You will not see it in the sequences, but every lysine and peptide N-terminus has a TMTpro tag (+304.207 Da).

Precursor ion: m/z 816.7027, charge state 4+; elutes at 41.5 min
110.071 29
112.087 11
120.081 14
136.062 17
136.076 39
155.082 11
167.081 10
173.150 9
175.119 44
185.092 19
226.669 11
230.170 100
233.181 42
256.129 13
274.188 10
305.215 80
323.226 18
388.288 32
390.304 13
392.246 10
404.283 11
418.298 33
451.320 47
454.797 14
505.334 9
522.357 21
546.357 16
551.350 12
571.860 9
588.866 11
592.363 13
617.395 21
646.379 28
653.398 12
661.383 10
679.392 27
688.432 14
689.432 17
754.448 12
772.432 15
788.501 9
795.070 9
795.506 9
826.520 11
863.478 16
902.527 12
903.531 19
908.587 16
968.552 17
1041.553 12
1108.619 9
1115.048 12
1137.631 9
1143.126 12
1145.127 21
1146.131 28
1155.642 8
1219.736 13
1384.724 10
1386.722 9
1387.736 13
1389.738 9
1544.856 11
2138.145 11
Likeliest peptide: SISSPSVSSETMDKPVDLSTRK (fairly high, 90%)
Modified residues: only the fixed ones; Formula: C121[13C]21H242N30[15N]6O47S; Calculated mass: 3262.7900 Da; Mass error: -2.6 ppm; Explained intensity: 26%; Bond coverage: 10 of 21; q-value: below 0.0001; Protein match: E3 SUMO-protein ligase RanBP2 (RANBP2, P49792); Protein positions: 2802-2823; Protein's organism: Homo sapiens
Labelled peaks:
imm(R-NH3): 112.087
tag ion: 305.215
b1: 392.246
y1: 451.320
y5^2: 454.797
b2: 505.334
y9^3: 551.350
b3: 592.363
b4-H2O: 661.383
b4: 679.392
y4: 795.506
y9^2: 826.520
b6: 863.478
y5: 908.587
y15-NH3^2: 1143.126
y8: 1219.736

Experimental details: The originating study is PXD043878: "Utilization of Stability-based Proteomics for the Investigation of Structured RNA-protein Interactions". Organism(s): Homo sapiens. Recorded for this sample: strain: LNCaP; material: nuclear lysate. Proteins were digested with trypsin. Fragmentation: HCD; instrument: Orbitrap Exploris 480.